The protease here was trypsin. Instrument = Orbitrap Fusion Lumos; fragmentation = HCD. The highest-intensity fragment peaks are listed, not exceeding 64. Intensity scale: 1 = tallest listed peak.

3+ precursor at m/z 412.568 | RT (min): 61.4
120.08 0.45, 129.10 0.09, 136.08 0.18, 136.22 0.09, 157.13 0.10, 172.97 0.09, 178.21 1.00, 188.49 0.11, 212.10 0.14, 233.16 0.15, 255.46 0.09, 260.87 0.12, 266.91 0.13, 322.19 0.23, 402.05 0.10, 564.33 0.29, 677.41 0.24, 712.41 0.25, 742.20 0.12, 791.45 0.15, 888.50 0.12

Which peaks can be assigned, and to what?
322.19 y2 +FR, 564.33 y3 +K[GG], 677.41 y4 +I, 791.45 y5 +N, 888.50 y6 +P, 233.16 a2, 120.08 imm. F

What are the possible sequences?
1) LFSPNIK[GG]FR: high, 99%

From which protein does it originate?
Protein MON2 homolog (MON2, Q7Z3U7), residues 282 to 290.

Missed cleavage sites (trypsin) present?
None were missed.

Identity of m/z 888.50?
The ion y6 gives the peak at m/z 888.50; it corresponds to the last 6 residues (PNIKFR), charge 1+.